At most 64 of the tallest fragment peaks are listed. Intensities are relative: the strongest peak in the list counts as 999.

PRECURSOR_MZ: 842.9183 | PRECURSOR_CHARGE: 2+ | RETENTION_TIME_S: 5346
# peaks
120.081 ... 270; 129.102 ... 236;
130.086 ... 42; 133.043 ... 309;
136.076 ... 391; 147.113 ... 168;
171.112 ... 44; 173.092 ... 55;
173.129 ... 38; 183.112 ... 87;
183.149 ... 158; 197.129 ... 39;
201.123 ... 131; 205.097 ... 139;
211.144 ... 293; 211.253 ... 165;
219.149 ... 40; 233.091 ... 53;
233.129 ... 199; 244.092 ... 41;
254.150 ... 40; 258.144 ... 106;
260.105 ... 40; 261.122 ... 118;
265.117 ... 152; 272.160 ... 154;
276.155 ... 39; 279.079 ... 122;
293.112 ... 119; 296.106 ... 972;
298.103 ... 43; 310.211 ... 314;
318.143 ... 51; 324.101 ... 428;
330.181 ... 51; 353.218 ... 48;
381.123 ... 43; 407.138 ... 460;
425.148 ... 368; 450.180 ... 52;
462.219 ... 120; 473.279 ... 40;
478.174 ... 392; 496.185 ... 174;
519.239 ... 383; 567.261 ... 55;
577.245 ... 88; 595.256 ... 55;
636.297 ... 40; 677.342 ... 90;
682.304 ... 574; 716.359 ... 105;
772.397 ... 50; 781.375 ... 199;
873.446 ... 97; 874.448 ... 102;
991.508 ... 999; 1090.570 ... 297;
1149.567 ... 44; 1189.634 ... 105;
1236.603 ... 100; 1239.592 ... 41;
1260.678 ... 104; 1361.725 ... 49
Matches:
  C(+57.02)YTAVVPLVYGGET(+27.99)K (confidence 0.90)
Mods: carbamidomethylation on C1 and formylation on T14
Chemical formula: C76H117N17O24S
Monoisotopic mass: 1683.8178 Da
Precursor mass error: +2.5 ppm
Intensity explained: 77%
Backbone bonds with an ion: 11 of 14
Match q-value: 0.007
Precursor neutral mass: 1683.822 Da
Stretches of unproven order: C1-Y2, P7-L8, G12-E13
Peak identities:
129.102 y1-18
130.086 y1-17
133.043 a1
136.076 imm. Y
147.113 y1
171.112 internal AV
173.092 internal TA
183.149 internal PL-28
197.129 internal VP
211.144 internal PL
244.092 internal GGE
254.150 internal TAV-18
258.144 y2-18
265.117 internal YT
272.160 internal TAV
276.155 y2
296.106 a2
310.211 internal VPL
324.101 b2
407.138 b3-18
425.148 b3
462.219 y4
473.279 internal PLVY
478.174 b4-18
496.185 b4
519.239 y5
567.261 a5
577.245 b5-18
595.256 b5
682.304 y6
781.375 y7
991.508 y9
1090.570 y10
1189.634 y11
1260.678 y12
1361.725 y13

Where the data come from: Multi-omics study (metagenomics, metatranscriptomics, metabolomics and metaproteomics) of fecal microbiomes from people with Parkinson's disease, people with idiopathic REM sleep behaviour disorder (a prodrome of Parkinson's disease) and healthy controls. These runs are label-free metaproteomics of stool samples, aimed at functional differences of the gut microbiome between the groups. Experimental condition: organism: human gut metagenome; material: feces. Enzymatic digestion was performed using trypsin. MS/MS acquired on Q Exactive HF.